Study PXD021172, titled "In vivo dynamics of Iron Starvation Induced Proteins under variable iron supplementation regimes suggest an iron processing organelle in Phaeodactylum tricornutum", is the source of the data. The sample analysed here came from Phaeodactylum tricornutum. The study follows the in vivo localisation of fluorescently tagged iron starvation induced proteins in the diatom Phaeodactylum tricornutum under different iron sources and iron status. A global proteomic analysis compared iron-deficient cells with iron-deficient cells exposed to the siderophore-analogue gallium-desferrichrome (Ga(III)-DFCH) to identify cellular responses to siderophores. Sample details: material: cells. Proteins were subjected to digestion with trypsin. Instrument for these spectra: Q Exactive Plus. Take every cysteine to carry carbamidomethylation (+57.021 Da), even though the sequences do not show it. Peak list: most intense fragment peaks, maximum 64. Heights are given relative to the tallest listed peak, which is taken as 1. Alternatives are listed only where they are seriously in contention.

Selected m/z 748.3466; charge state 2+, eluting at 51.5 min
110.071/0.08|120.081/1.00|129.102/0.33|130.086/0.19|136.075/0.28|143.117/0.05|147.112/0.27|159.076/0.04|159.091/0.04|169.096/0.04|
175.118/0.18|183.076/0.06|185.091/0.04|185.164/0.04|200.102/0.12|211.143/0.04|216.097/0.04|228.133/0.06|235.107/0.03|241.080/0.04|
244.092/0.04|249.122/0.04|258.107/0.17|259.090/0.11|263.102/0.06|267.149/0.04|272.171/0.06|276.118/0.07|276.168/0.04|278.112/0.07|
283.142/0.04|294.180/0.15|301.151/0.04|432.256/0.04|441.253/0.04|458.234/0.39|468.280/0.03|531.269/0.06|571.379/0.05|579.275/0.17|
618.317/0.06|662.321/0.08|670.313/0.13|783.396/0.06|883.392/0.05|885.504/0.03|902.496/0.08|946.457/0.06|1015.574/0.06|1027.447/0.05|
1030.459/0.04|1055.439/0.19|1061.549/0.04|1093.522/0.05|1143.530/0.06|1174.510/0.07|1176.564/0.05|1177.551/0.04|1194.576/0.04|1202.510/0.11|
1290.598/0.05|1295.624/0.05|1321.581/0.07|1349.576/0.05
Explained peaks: y1 = 147.112, y2 = 294.180, y3 = 441.253, y8++ = 531.269, y9 = 1176.564, y10++ = 662.321, b9 = 1055.439, b10 = 1202.510, b11 = 1349.576, y1-H2O = 129.102, y1-NH3 = 130.086, y2-H2O = 276.168, a9 = 1027.447, a10 = 1174.510, a11 = 1321.581, DF-CO internal = 235.107, DF internal = 263.102, Imm-F = 120.081, Imm-Y = 136.075
Sequences that fit: {"GDFDATRYEFFK": 0.99}
Calculated monoisotopic mass: 1494.6779 Da; Bond coverage: 6 of 11; Protein: Cathepsin propeptide inhibitor domain-containing protein (PTTT1_LOCUS477, A0A8J9S156); Taxon: Phaeodactylum tricornutum; Measured neutral mass: 1494.679 Da; Order not fixed by the main ion series: G1-D2, A5-E9